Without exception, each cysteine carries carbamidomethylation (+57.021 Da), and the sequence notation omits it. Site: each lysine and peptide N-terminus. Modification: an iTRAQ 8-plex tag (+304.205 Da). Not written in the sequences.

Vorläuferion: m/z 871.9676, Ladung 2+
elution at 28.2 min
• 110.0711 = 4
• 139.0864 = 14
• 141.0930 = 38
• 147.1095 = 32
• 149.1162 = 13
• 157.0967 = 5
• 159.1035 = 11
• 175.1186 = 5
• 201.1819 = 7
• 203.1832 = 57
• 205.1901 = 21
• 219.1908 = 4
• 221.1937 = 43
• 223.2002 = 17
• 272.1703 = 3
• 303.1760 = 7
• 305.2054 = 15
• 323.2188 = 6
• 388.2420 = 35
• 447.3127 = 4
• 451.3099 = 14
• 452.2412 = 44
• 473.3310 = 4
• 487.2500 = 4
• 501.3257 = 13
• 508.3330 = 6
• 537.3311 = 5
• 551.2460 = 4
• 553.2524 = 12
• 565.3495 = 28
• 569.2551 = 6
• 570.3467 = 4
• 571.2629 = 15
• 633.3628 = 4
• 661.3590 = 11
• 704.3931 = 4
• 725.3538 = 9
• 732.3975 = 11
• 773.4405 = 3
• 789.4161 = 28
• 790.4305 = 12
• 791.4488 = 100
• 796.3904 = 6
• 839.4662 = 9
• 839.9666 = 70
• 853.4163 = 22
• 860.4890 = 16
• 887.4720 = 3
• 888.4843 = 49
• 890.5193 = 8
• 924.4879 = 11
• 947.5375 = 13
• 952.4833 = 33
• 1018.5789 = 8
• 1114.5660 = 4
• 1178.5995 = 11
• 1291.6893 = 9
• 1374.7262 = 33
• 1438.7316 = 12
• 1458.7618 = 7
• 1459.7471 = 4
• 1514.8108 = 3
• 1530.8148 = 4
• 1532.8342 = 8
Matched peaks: y1 +K at 451.3099 | y2 +G at 508.3330 | y3 +G at 565.3495 | y5 +PE at 791.4488 | y6 +V at 890.5193 | y7 +G at 947.5375 | y8 +A at 1018.5789 | y9 +C at 1178.5995 | y10 +I at 1291.6893 | b1 +M[Oxidation] at 452.2412 | b3 +IC at 725.3538 | b4 +A at 796.3904 | b5 +G at 853.4163 | b6 +V at 952.4833 | y5-H2O at 773.4405 | b2-CH4SO at 501.3257 | b3-CH4SO at 661.3590 | b4-CH4SO at 732.3975 | b5-CH4SO at 789.4161 | b6-CH4SO at 888.4843 | a2 at 537.3311 | a6 at 924.4879 | p-CH4SO^2 at 839.9666
Putative IDs:
1. M[Oxidation]ICAGVPEGGK (high, 99%)
Chemical formula: C60[13C]14H127N19[15N]2O22S2
Error: -6.3 ppm
Explained intensity: 50%
Termini: one end was not made by the enzyme

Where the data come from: Organism: Penaeus vannamei. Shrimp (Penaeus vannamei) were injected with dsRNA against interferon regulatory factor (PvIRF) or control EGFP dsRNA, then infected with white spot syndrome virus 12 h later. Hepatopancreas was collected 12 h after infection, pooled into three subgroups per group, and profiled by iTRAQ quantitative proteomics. Sample details: material: hepatopancreas; treatment: white spot syndrome virus infection; time: 12 h post infection. Enzymatic digestion was performed using trypsin. Instrument = Q Exactive HF.